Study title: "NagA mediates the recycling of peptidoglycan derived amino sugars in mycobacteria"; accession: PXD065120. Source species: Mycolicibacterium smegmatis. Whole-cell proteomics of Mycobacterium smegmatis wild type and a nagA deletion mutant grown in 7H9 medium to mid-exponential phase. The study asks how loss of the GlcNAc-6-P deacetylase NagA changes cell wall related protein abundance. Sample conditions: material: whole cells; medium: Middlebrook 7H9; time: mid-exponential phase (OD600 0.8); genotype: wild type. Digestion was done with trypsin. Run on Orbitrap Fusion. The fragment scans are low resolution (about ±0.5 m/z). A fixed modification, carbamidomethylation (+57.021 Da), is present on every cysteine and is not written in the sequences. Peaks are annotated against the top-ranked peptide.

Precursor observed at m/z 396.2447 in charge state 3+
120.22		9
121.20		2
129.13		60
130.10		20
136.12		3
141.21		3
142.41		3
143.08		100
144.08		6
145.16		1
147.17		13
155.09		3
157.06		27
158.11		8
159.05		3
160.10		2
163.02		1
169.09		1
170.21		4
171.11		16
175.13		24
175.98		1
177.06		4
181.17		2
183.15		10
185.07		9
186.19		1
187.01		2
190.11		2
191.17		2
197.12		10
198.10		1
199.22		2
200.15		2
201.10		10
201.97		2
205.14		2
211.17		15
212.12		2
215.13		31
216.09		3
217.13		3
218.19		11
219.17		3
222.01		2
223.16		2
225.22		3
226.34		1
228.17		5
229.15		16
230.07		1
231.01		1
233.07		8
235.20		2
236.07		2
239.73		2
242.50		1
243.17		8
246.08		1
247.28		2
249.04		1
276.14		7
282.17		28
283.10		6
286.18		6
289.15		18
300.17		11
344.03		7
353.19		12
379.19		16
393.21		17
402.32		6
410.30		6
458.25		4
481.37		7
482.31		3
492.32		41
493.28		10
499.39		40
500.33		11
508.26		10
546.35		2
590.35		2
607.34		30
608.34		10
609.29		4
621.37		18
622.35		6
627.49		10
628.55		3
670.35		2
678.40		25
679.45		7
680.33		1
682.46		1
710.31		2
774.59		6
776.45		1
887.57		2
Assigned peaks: 147.17 y1 | 218.19 y2 | 289.15 y3 | 402.32 y4 | 499.39 y5 | 627.49 y6 | 774.59 y7 | 887.57 y8 | 171.11 b2 | 300.17 b3 | 393.21 b7(2+) | 129.13 y1-H2O | 200.15 y2-H2O | 201.10 y2-NH3 | 282.17 b3-H2O | 143.08 a2 | 120.22 immonium F | 500.33 y5 13C | 628.55 y6 13C
Sequence: AVELFKPLAAK 99%
PTMs: none; Calculated mass: 1185.7121 Da; Precursor error: +0.1 ppm; Explained intensity: 42%; Backbone bonds with an ion: 9 of 10; Protein match: Phosphoribosylformylglycinamidine cyclo-ligase (purM, A0R4D8); Position in protein: 28-38; Taxon: Mycolicibacterium smegmatis